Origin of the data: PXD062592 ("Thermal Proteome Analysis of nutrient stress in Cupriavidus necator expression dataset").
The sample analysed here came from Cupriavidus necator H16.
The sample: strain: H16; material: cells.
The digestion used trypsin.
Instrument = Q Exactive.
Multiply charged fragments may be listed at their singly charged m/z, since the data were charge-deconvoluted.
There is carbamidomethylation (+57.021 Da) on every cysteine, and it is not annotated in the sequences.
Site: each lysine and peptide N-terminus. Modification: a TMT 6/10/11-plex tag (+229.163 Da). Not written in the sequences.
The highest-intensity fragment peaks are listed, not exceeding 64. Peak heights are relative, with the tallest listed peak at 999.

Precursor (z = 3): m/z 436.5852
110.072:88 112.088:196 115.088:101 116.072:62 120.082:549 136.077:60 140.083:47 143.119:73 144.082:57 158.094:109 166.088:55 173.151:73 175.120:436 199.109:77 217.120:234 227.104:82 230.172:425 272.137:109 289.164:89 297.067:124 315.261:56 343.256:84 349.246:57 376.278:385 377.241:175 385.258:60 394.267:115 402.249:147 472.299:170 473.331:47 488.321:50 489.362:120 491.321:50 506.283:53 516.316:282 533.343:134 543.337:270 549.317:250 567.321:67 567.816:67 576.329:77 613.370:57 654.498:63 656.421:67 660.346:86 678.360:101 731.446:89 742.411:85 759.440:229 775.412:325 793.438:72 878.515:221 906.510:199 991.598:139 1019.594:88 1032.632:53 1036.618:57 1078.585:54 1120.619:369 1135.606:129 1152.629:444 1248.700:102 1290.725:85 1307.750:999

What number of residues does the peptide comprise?
8 amino acid residues.

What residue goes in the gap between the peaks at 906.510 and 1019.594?
That is a gap of 113.084, so it matches leucine or isoleucine (L/I) (residue mass 113.084).

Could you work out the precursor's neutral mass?
Neutral mass = 3 × (m/z − 1.00728) = 1306.734 Da.

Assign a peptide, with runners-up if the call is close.
FRPEFLNR (confidence 99%)

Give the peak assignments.
175.120 is y1, 289.164 is y2, 402.249 is y3, 549.317 is y4, 678.360 is y5, 775.412 is y6, 377.241 is b1, 533.343 is b2, 759.440 is b4, 906.510 is b5, 1019.594 is b6, 567.321 is b7^2, 158.094 is y1-NH3, 272.137 is y2-NH3, 660.346 is y5-H2O, 516.316 is b2-NH3, 613.370 is b3-NH3, 742.411 is b4-NH3, 349.246 is a1, 731.446 is a4, 878.515 is a5, 991.598 is a6, 1307.750 is prec, 112.088 is imm. R-NH3, 120.082 is imm. F, 230.172 is tag ion